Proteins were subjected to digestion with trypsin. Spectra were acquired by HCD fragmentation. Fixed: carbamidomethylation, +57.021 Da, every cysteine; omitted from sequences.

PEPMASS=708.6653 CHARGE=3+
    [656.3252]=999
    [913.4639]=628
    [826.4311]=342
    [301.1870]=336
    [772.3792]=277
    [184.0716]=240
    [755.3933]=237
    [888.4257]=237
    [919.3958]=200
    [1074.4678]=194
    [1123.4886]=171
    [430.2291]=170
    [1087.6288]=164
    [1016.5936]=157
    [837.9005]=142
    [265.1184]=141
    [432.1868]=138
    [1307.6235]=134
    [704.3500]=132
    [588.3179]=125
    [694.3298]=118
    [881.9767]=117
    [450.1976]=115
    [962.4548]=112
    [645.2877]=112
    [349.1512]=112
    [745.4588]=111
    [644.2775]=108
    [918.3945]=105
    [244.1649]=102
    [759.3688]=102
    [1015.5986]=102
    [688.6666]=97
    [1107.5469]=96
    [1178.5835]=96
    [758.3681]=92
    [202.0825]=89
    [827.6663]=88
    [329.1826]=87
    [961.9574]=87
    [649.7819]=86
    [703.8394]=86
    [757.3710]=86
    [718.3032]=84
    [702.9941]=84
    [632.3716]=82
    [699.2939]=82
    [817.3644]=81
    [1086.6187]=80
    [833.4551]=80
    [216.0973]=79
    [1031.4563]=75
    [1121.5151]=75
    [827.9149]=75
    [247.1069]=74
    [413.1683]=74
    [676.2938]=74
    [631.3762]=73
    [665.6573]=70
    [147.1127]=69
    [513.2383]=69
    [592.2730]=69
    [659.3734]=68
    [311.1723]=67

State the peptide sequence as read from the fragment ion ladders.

The precursor has m/z 708.6653 and charge 3+, which gives a neutral mass of 2122.974 Da.

Here is the y series, read from the C-terminus and starting from water plus a proton (19.018):
y1 147.1127: +128.0949 = K
y2 244.1649: +97.0522 = P
y3 301.1870: +57.0221 = G
y4 430.2291: +129.0421 = E
y6 656.3252: +226.0961 = possibly E + P (order not shown)
y7 755.3933: +99.0681 = V
y8 826.4311: +71.0378 = A
y9 913.4639: +87.0328 = S
y11 1107.5469: +194.0830 = possibly G + H (order not shown)
y12 1178.5835: +71.0366 = A
y13 1307.6235: +129.0400 = E
MH+ exceeds the last y ion by 816.36, corresponding to a stretch that the mass alone does not identify

Take a proton (1.007) as the start and read the b series from the N-terminus:
b2 202.0825: +201.0752 = possibly N + S (order not shown)
b3 349.1512: +147.0687 = F
b4 450.1976: +101.0464 = T
b6 718.3032: +268.1056 = possibly H + M (order not shown)
b7 817.3644: +99.0612 = V
b? 1074.4678: +257.1034 = possibly A + W, or C(+57.02) + P, or E + Q (order not shown)

The complement of y 1107.5469 lies 57.03 from b 1074.4678: G
The complement of y 913.4639 lies 137.06 from b 1074.4678: H

That gives [gap 201.0752]FT[gap 268.1056]VEAGHSAV[gap 226.0961]EGPK; these steps do not settle the rest.

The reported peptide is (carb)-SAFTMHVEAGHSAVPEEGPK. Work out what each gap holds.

201.0752 Da is (carb)-SA, whose residues add up to 201.075.
268.1056 Da is MH, whose residues add up to 268.099.
226.0961 Da is PE, whose residues add up to 226.095.
The peptide's calculated mass is 2122.974 Da.

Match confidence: 0.99
What each peak is:
| m/z | ion |
|---|---|
| 656.3252 | y6 |
| 913.4639 | y9 |
| 826.4311 | y8 |
| 301.1870 | y3 |
| 772.3792 | y15 2+ |
| 184.0716 | b2-H2O |
| 755.3933 | y7 |
| 888.4257 | y17 2+ |
| 1074.4678 | b10 |
| 430.2291 | y4 |
| 837.9005 | y16 2+ |
| 432.1868 | b4-H2O |
| 1307.6235 | y13 |
| 450.1976 | b4 |
| 962.4548 | y18 2+ M+1 |
| 349.1512 | b3 |
| 244.1649 | y2 |
| 1107.5469 | y11 |
| 1178.5835 | y12 |
| 202.0825 | b2 |
| 961.9574 | y18 2+ |
| 649.7819 | b12 2+ |
| 718.3032 | b6 |
| 702.9941 | prec-NH3 3+ |
| 817.3644 | b7 |
| 413.1683 | int. PEEG |
| 676.2938 | b13-H2O 2+ |
| 147.1127 | y1 |